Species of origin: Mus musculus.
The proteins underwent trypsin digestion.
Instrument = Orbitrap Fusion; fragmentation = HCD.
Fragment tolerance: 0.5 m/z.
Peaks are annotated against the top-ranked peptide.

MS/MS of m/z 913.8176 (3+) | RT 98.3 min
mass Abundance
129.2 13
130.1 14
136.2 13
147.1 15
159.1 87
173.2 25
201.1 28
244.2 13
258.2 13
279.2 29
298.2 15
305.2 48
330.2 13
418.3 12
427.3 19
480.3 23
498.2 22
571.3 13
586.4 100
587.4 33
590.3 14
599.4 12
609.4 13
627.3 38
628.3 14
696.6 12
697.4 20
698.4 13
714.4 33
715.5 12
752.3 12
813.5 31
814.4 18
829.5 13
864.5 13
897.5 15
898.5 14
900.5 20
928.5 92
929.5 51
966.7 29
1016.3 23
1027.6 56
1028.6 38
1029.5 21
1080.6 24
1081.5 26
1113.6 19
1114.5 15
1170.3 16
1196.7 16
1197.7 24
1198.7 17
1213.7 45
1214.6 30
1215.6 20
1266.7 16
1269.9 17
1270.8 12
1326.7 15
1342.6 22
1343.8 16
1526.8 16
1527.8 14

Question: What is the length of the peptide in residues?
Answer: It contains 26 residues.

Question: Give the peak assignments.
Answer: 147.1 y1 +K, 305.2 y3 +GT, 418.3 y4 +I, 586.4 y6 +PA, 714.4 y7 +Q, 813.5 y8 +V, 928.5 y9 +D, 1027.6 y10 +V, 1213.7 y11 +W, 1342.6 y12 +E, 201.1 b2 +LS, 298.2 b3 +P, 498.2 b5 +TV, 627.3 b6 +E, 1197.7 b12, 1526.8 b15 +SLE, 129.2 y1-H2O, 130.1 y1-NH3, 697.4 y7-NH3, 1196.7 y11-NH3, 480.3 b5-H2O, 609.4 b6-H2O, 1080.6 b11-H2O, 1266.7 b13-H2O, 897.5 b17-H2O²⁺, 173.2 a2, 599.4 b12²⁺ or a6, 159.1 W immonium, 587.4 y6 iso1, 628.3 b6 iso1, 715.5 y7 iso1, 814.4 y8 iso1, 929.5 y9 iso1, 1028.6 y10 iso1, 1198.7 b12 iso1, 1214.6 y11 iso1, 1343.8 y12 iso1, 1527.8 b15 iso1

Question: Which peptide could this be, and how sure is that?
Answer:
1. LSPTVEPSSTVVSLEWVDVQPAIGTK | 99%